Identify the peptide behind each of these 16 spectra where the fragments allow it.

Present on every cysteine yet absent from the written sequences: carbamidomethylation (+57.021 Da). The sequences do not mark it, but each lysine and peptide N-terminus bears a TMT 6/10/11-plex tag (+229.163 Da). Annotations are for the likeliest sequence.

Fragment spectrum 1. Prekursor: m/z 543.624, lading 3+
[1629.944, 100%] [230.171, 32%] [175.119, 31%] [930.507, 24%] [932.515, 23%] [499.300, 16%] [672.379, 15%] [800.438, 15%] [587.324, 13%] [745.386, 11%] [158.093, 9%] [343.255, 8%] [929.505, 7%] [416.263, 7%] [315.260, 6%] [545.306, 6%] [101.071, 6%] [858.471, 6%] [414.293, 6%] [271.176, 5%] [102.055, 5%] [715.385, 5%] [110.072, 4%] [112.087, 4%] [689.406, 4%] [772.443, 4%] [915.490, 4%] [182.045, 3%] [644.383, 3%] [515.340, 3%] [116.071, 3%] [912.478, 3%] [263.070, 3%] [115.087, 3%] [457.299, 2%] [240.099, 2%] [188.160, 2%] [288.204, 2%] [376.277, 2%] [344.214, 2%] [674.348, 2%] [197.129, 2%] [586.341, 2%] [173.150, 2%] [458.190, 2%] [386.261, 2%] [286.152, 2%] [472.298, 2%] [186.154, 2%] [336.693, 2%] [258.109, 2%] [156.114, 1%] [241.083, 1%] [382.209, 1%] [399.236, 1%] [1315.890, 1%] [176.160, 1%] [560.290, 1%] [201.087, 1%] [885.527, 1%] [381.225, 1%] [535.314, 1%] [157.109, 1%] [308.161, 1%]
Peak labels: [(101.071, "imm Q"), (102.055, "imm E"), (112.087, "imm R-NH3"), (157.109, "y1-H2O"), (158.093, "y1-NH3"), (175.119, "y1"), (230.171, "whole tag"), (286.152, "y2-NH3"), (344.214, "b1"), (457.299, "b2"), (586.341, "b3"), (715.385, "b4")]
Proposed peptide: NIEELQQQNQR 0.60

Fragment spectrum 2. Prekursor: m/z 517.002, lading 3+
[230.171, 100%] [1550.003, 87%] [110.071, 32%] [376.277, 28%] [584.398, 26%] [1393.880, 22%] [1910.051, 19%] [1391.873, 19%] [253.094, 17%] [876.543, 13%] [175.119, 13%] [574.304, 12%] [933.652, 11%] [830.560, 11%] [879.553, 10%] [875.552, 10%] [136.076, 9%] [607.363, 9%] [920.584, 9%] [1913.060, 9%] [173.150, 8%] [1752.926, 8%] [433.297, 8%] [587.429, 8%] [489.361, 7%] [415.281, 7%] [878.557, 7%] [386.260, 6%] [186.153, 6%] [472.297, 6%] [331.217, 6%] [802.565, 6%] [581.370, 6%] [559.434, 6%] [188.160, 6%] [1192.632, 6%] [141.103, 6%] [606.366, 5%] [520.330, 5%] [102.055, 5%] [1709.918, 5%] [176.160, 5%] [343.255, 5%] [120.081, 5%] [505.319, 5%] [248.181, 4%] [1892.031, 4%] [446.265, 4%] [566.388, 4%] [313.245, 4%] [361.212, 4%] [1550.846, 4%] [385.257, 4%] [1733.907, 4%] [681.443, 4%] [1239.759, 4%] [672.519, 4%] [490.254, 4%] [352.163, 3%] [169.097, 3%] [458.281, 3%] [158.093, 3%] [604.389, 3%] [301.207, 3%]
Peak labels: [(102.055, "imm E"), (230.171, "whole tag"), (376.277, "y1"), (415.281, "b3^2"), (433.297, "y2"), (520.330, "y3"), (559.434, "a1"), (587.429, "b1"), (607.363, "y4"), (672.519, "a2")]
Proposed peptide: KLEISSGK 0.90
Formula: C61[13C]12H128N13[15N]3O19; Order not shown by the fragments: L2-E3

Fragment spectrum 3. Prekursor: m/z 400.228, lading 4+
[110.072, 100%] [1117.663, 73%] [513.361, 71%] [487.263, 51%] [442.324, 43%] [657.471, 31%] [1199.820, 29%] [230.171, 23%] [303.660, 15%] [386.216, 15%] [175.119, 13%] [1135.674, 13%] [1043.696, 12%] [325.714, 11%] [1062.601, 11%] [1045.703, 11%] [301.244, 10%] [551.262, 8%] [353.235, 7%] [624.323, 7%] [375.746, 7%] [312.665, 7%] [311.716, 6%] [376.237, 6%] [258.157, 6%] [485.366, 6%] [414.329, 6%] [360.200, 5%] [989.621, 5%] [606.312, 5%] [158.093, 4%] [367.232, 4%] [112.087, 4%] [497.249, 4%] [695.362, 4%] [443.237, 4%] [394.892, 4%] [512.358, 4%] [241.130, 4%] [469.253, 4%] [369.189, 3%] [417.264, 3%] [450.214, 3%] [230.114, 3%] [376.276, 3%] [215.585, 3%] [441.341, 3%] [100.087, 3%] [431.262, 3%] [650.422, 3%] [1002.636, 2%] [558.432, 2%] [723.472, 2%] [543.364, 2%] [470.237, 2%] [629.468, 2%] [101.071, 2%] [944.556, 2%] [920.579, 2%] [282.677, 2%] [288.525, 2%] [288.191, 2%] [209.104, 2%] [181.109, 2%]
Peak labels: no ion series assigned
Proposed peptide: no reliable match

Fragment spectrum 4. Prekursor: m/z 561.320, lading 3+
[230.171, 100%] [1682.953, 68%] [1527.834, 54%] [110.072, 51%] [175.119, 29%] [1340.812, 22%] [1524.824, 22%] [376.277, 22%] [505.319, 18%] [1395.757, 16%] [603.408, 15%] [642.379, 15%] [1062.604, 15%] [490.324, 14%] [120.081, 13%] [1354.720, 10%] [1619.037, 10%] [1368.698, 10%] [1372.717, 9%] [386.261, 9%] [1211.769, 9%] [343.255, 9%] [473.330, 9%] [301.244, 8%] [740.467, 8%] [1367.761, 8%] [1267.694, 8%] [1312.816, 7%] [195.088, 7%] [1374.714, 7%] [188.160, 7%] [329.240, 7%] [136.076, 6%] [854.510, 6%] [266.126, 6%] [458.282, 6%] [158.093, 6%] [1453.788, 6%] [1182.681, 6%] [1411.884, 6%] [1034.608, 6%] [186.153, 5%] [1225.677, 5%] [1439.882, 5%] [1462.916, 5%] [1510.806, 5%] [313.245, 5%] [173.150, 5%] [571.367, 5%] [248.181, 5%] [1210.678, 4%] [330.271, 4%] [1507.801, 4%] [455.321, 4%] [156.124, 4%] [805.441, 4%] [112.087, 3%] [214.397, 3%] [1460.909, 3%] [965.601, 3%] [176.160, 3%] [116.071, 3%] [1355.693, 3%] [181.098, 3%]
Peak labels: [(112.087, "imm R-NH3"), (120.081, "imm F"), (158.093, "y1-NH3"), (175.119, "y1"), (230.171, "whole tag"), (301.244, "a1"), (329.240, "b1"), (458.282, "b2"), (1034.608, "a5"), (1062.604, "b5")]
Proposed peptide: VECSKFGQIR 0.55

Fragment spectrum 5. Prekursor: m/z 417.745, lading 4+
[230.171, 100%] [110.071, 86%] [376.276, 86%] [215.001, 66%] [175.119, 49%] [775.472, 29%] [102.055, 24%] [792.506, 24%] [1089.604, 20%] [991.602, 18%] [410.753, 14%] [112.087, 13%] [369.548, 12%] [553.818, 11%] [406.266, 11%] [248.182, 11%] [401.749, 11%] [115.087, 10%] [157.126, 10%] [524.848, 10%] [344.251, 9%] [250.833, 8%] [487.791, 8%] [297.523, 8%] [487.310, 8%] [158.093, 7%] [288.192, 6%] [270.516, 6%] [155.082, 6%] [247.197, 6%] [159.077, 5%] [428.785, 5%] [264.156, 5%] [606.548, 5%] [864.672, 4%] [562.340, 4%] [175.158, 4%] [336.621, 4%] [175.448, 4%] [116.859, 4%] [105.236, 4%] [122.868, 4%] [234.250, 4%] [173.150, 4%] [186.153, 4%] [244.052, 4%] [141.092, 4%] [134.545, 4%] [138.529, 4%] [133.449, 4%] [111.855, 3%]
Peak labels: [(102.055, "imm E"), (112.087, "imm R-NH3"), (230.171, "whole tag"), (369.548, "b8^3"), (376.276, "y1"), (410.753, "b5-NH3^2"), (487.310, "y2-H2O"), (487.791, "b7-NH3^2"), (553.818, "b8^2"), (562.340, "y3"), (991.602, "b7"), (1089.604, "b8-NH3")]
Proposed peptide: RPRPTPGDGEK 0.30

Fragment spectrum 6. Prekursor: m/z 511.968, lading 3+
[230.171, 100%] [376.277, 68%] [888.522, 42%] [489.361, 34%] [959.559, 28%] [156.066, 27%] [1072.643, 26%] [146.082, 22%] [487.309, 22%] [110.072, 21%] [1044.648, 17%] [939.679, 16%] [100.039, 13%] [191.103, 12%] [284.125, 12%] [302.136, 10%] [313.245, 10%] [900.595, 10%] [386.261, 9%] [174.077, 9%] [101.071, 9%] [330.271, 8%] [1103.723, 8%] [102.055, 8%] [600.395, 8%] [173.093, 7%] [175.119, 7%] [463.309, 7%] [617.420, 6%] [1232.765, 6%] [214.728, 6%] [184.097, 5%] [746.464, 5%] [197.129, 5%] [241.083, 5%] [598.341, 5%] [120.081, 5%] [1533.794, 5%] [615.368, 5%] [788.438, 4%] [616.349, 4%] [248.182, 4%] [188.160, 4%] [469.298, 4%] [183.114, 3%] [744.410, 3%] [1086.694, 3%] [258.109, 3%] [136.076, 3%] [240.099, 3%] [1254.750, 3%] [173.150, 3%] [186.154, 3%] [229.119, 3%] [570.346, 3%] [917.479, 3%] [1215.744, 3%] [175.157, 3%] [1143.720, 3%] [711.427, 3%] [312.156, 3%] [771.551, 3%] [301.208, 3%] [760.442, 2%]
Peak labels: no ion series assigned
Proposed peptide: none found

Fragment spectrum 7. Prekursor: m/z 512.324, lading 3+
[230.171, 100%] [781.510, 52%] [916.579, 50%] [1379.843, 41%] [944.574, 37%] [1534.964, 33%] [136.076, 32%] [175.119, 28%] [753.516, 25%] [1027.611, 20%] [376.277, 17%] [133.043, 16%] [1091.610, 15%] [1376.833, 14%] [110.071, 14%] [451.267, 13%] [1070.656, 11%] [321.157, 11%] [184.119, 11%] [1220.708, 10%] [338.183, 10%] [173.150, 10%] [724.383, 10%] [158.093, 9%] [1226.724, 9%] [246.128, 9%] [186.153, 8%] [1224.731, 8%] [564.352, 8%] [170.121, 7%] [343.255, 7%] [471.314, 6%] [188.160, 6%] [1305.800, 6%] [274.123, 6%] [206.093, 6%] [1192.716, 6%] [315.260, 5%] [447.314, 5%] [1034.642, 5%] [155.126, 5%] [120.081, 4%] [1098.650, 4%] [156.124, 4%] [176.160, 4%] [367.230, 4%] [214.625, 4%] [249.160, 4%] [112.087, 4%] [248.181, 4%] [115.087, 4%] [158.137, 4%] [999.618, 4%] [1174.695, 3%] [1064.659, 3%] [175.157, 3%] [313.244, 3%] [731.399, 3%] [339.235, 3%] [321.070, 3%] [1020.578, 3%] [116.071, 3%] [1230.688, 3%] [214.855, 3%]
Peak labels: [(230.171, "whole tag"), (315.260, "a1"), (343.255, "b1"), (376.277, "y1"), (447.314, "y2"), (471.314, "b2"), (731.399, "b4"), (1064.659, "y5"), (1070.656, "b5-H2O"), (1174.695, "y6-H2O"), (1192.716, "y6"), (1534.964, "parent")]
Proposed peptide: LQMEKAK 0.55; else IQEMKAK 0.15
Different peptides fit this precursor.

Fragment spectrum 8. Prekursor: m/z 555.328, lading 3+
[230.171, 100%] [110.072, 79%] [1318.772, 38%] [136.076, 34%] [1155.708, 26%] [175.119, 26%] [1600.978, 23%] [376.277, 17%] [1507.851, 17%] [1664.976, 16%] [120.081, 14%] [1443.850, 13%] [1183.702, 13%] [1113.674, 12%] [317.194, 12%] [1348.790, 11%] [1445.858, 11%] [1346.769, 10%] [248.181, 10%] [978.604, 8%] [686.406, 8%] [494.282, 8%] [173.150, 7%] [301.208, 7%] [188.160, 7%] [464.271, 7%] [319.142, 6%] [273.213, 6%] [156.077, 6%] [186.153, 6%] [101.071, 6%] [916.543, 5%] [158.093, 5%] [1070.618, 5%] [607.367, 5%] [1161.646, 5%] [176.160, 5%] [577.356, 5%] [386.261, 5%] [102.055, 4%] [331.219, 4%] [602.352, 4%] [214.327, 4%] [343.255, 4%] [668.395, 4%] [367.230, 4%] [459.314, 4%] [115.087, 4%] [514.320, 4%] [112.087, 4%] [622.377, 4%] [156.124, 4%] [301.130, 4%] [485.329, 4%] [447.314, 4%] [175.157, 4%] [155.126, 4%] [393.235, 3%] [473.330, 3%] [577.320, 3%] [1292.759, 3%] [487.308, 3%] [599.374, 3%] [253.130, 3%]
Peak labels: no ion series assigned
Proposed peptide: no reliable match

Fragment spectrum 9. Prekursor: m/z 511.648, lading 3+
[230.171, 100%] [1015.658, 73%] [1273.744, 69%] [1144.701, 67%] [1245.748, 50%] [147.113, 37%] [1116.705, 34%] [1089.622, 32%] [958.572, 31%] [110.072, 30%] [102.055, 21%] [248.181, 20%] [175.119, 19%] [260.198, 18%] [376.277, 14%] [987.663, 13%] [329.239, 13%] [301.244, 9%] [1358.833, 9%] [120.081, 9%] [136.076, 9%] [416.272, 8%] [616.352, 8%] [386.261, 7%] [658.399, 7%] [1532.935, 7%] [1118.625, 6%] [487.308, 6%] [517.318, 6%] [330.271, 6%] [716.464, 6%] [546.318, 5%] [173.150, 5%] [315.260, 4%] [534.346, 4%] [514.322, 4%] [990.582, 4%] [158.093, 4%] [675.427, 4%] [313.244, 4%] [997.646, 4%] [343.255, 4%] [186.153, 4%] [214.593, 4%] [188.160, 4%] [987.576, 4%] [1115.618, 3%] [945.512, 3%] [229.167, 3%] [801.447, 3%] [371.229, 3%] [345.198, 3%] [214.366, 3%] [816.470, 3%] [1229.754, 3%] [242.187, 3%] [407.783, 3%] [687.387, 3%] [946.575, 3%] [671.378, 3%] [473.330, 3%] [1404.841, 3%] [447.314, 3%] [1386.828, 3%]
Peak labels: no ion series assigned
Proposed peptide: unidentified

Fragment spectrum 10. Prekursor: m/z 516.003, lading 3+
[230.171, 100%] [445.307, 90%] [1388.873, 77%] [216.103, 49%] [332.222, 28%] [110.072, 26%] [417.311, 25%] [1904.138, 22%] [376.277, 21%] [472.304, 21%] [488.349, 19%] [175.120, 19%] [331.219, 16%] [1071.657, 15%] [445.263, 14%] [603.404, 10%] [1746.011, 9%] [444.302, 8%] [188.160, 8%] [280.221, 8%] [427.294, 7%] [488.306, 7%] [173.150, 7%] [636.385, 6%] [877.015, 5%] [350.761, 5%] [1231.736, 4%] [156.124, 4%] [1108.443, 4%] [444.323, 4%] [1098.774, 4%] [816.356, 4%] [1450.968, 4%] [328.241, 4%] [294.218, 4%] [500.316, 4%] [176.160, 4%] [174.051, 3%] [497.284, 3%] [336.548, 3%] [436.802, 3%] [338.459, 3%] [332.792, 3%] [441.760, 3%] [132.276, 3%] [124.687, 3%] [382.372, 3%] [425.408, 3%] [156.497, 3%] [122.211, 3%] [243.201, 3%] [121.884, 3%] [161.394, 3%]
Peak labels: [(230.171, "whole tag"), (294.218, "b1^2"), (350.761, "b2^2"), (376.277, "y1"), (472.304, "b4^2"), (603.404, "y3"), (1071.657, "b5")]
Proposed peptide: KLQDQVK 0.60

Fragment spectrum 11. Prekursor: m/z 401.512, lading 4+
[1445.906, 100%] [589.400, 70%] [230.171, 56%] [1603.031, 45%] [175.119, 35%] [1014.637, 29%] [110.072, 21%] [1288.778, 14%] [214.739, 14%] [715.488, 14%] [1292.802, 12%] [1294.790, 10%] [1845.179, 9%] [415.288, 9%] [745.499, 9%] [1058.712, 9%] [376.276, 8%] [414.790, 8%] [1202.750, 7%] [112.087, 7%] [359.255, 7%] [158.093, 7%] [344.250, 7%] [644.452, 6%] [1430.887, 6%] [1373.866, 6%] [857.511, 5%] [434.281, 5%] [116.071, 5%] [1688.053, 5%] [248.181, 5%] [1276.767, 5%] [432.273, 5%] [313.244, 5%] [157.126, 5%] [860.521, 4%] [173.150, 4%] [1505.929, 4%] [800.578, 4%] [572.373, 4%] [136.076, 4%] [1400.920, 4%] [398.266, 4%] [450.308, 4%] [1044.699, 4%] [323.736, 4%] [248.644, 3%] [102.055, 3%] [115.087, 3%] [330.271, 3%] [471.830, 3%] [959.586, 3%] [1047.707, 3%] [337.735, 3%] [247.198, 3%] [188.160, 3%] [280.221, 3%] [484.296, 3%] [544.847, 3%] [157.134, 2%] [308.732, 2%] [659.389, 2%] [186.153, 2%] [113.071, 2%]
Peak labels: [(112.087, "imm R-NH3"), (158.093, "y1-NH3"), (175.119, "y1"), (230.171, "whole tag"), (414.790, "b4^2"), (450.308, "b5^2"), (572.373, "y3-NH3"), (589.400, "y3"), (644.452, "b2"), (715.488, "b3"), (959.586, "y7"), (1014.637, "b6"), (1603.031, "parent")]
Proposed peptide: GKALADGKR 0.90
Formula: C62[13C]12H130N17[15N]3O18; Order not shown by the fragments: G1-K2, G7-K8

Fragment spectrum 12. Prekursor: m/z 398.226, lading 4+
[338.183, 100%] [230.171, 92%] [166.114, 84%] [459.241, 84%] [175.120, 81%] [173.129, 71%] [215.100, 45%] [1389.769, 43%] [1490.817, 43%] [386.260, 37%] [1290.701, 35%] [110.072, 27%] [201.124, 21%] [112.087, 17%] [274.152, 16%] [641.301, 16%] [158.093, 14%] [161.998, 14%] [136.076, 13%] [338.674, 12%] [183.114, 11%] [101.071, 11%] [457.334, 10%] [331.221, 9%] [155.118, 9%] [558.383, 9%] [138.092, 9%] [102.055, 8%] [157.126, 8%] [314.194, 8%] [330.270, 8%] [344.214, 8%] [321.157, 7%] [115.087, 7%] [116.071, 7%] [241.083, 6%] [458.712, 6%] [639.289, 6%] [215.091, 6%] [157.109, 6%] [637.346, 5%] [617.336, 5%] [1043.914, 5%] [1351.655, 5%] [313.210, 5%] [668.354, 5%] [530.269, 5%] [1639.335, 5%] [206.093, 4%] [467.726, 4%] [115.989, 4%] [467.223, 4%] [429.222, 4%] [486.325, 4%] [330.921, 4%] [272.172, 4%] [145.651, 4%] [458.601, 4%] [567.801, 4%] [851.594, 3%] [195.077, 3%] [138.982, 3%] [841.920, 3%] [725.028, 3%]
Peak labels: no ion series assigned
Proposed peptide: unassigned

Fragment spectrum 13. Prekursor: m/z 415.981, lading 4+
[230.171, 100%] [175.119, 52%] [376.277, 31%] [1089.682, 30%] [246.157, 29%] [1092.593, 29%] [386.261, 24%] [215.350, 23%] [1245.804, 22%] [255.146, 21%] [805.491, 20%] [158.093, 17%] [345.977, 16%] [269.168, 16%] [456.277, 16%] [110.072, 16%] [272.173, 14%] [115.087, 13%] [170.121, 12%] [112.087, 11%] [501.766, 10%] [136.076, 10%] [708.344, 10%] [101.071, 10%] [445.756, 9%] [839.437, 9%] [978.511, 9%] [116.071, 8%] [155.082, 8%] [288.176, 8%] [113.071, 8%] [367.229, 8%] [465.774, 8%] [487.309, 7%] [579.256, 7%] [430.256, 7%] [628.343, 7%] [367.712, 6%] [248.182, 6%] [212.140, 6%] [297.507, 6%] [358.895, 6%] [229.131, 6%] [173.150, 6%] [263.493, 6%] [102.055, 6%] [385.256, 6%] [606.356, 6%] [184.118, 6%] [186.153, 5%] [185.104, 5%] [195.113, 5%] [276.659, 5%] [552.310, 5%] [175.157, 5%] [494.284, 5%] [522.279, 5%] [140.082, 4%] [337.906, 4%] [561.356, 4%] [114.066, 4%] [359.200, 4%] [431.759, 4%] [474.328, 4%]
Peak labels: no ion series assigned
Proposed peptide: none found

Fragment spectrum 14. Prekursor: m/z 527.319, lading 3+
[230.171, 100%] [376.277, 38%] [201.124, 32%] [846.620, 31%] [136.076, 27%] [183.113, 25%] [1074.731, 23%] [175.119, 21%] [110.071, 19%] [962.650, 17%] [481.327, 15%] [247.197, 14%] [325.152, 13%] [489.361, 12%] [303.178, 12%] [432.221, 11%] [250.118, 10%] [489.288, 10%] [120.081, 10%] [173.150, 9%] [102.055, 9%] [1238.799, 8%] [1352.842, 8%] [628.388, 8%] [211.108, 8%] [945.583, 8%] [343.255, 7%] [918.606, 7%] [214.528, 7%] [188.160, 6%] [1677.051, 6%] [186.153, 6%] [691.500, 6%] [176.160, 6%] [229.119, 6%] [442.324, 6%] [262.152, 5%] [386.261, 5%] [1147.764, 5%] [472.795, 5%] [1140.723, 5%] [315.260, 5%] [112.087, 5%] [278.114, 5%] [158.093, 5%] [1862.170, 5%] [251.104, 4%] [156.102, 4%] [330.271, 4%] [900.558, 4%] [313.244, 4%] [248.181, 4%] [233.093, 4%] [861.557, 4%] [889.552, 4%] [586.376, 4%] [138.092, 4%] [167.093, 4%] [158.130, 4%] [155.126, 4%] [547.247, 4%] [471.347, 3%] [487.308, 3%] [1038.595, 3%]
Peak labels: [(230.171, "whole tag"), (376.277, "y1"), (471.347, "y2-H2O"), (481.327, "y4^2"), (489.361, "y2"), (846.620, "y3")]
Proposed peptide: GNM[+15.9949]ADKLK 0.70

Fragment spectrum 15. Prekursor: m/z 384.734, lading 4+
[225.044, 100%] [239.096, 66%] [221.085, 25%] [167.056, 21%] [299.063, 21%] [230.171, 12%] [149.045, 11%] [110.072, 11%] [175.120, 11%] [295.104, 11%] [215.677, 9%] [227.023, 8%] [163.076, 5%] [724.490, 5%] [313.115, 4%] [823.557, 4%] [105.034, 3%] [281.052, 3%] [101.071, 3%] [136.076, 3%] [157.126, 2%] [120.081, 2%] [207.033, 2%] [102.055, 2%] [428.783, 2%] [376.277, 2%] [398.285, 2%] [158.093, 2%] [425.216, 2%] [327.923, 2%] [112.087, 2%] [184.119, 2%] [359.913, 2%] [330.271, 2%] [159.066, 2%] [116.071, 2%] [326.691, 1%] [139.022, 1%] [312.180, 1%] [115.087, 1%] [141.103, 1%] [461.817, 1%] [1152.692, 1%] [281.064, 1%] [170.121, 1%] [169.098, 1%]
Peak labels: [(110.072, "imm H"), (112.087, "imm R-NH3"), (158.093, "y1-NH3"), (175.120, "y1"), (184.119, "b1^2"), (230.171, "whole tag"), (312.180, "y2"), (461.817, "b4^2"), (724.490, "b2"), (823.557, "b3")]
Proposed peptide: HKVVTSNHR 0.85
Formula: C61[13C]8H116N20[15N]2O17; Order not shown by the fragments: T5-N7

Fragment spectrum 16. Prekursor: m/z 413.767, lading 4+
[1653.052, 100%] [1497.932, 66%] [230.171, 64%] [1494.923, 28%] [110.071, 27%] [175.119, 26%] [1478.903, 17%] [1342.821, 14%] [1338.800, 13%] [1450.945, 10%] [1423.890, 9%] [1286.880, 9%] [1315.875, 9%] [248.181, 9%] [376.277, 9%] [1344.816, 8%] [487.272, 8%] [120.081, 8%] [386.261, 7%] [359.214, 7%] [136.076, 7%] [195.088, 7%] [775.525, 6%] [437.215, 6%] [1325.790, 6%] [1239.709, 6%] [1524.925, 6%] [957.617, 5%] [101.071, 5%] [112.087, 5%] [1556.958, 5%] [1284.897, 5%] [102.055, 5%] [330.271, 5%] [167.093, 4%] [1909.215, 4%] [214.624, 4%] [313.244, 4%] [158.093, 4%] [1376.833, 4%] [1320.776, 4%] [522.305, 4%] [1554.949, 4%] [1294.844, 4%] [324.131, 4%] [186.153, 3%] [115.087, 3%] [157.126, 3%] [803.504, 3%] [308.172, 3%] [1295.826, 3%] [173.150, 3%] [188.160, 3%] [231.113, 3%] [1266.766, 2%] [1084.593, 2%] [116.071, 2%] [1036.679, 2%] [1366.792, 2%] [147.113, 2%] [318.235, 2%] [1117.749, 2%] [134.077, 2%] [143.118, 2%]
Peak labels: [(101.071, "imm Q"), (102.055, "imm E"), (112.087, "imm R-NH3"), (136.076, "imm Y"), (158.093, "y1-NH3"), (175.119, "y1"), (230.171, "whole tag"), (359.214, "b1"), (487.272, "b2"), (957.617, "b4")]
Proposed peptide: EQIKKYR 0.70

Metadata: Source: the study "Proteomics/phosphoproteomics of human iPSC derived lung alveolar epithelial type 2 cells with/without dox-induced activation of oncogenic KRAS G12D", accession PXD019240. The origin of the sample is Homo sapiens. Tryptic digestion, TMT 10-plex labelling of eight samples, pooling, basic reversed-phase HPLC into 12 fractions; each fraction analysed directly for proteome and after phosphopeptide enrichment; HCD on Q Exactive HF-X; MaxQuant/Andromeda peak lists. Digestion: trypsin. Note that the instrument was Q Exactive HF-X. Peaks come from MaxQuant's processed lists, in which most multiply charged fragments are given as 1+.